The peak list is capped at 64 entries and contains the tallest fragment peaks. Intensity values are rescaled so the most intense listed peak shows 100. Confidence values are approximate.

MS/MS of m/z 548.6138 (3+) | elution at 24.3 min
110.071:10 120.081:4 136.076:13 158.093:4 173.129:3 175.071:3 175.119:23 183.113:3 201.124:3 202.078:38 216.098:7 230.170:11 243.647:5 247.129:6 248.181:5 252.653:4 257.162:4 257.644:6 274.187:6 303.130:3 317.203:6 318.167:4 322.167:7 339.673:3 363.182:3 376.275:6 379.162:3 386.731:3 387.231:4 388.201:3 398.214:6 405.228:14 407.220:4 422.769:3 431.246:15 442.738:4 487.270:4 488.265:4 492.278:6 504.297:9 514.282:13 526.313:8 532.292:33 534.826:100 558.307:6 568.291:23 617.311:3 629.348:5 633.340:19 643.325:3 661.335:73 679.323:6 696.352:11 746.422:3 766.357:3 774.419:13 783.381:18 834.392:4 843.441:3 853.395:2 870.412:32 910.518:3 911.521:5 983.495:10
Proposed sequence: [TMT6plex]-SNTELSSQYMVR (high)
Monoisotopic mass: 1642.8188 Da; Share of listed intensity explained: 59%; Precursor neutral mass: 1642.820 Da
Labelled peaks:
- 136.076: Y immonium
- 158.093: y1-NH3
- 173.129: internal LS-CO
- 175.071: internal SS
- 175.119: y1
- 183.113: internal LS-H2O
- 201.124: internal LS
- 216.098: internal NT
- 230.170: cleaved tag
- 257.162: y2-NH3
- 274.187: y2
- 303.130: internal SSQ
- 317.203: b1
- 379.162: internal SQY
- 388.201: y3-NH3
- 405.228: y3
- 431.246: b2
- 504.297: a3
- 514.282: b3-H2O
- 532.292: b3
- 568.291: y4
- 633.340: a4
- 643.325: b4-H2O
- 661.335: b4
- 679.323: y5-NH3
- 696.352: y5
- 746.422: a5
- 766.357: y6-NH3
- 774.419: b5
- 783.381: y6
- 843.441: b6-H2O
- 853.395: y7-NH3
- 870.412: y7
- 983.495: y8

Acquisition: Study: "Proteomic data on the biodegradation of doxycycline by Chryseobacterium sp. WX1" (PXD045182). The biological material was derived from Chryseobacterium sp. P567. Conditions of this sample: strain: WX1; material: cells; time: 24 h; medium: doxycycline degradation medium. The proteins were cleaved with trypsin. Fragmentation by HCD; spectra measured on Orbitrap Exploris 480.